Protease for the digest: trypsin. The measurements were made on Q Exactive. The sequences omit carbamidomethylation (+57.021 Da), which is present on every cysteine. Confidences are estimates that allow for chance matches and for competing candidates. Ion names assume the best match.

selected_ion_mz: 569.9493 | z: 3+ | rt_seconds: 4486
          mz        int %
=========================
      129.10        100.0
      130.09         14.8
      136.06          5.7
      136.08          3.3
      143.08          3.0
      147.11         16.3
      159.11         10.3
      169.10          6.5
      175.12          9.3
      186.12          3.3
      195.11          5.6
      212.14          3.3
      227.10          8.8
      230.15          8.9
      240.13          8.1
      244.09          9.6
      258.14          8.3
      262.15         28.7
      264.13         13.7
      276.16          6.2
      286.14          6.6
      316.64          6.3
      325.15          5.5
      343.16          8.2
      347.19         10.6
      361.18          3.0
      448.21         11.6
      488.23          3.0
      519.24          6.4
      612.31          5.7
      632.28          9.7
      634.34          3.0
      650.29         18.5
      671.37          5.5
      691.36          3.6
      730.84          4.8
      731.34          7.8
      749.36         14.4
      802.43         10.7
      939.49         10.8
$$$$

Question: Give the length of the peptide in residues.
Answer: Its length is 15 residues.

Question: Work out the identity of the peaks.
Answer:
* 147.11 = y_1+ +K
* 276.16 = y_2+ +E
* 347.19 = y_3+ +A
* 634.34 = y_6+ +TSV
* 519.24 = y_9++ +HS(ph)V
* 230.15 = b_2+ +TK
* 671.37 = b_6+
* 129.10 = y_1-H2O+
* 130.09 = y_1-NH3+
* 258.14 = y_2-H2O+
* 802.43 = y_8-H3PO4+
* 939.49 = y_9-H3PO4+
* 730.84 = y_13-H2O++
* 731.34 = y_13-NH3++
* 212.14 = b_2-H2O+
* 325.15 = int(ENV-H2O)
* 343.16 = int(ENV)

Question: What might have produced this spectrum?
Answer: TKENVVHS(ph)VTSVAEK (0.95)

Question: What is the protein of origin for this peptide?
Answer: Gamma-synuclein (SNCG, A0A5F7ZBE0, Macaca mulatta), residues 161 to 175 (shared; other genes: 1).

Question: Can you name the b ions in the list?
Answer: b2 and b6.

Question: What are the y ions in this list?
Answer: y1, y2, y3, y6 and y9.